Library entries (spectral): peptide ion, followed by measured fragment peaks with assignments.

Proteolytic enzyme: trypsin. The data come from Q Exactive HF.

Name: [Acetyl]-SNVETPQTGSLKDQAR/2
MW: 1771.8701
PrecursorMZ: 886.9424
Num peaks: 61
126.055 106
129.102 134
130.050 135 b1
130.086 87
138.055 100
147.076 97
147.112 150
155.080 75
162.055 83
169.096 74
172.168 75
175.119 99 y1
186.122 134
197.128 114
201.122 91 internal-SL
213.086 118
216.667 193
226.082 999 b2-18
226.118 249 internal-PQ
229.118 154 internal-VE
244.094 484 b2
244.129 229 internal-KD
298.137 166
312.155 170 internal-VET-18
315.166 608 a3
328.115 449
330.167 83 internal-VET
330.206 87
343.161 880 b3
347.230 442
374.215 577 y3
380.231 112
397.967 73
413.201 292
427.181 477
441.197 409
455.181 74 b4-17
460.312 234
472.204 292 b4
510.221 122
512.268 374
524.234 300
540.266 195
542.242 162
575.340 197
613.321 89
617.325 131
623.305 508
641.313 295
690.364 97
722.370 89
740.389 80
787.416 272
874.475 160 y8
975.512 242 y9
976.530 100
1103.577 96 y10
1200.629 931 y11
1257.685 85
1301.666 176 y12
1430.710 162 y13
How sure: confident, 99%

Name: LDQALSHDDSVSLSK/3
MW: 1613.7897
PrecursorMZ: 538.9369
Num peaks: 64
120.080 226
127.086 65
129.066 86
129.102 999 y1-18
130.050 50
130.065 52
130.086 163 y1-17
136.076 317
141.102 54
143.117 52
147.112 208 y1
155.081 75
155.118 50
156.076 105
157.133 74
158.092 62
159.077 62
159.091 85
159.112 40
169.097 52
172.107 53
173.128 155
175.118 250
183.112 153
183.149 41
186.123 52
187.071 68
187.108 46
187.144 94
195.088 59
195.112 50
199.072 40
199.107 65
201.123 173 a2
207.089 42
207.112 51
213.086 54
215.137 58
216.134 83 y2-18
218.606 51
221.103 55
225.097 97
226.118 72
229.116 71 b2
231.124 47
234.145 242 y2
235.116 54
240.133 69
244.094 181
244.129 41
246.154 86
253.092 50
262.150 40
270.107 41
299.059 103
301.059 79
315.130 92
329.191 59
347.228 45 y3
434.260 87 y4
630.315 45
686.381 54
850.409 64 y8
1074.487 86 y10
How sure: confident, 99%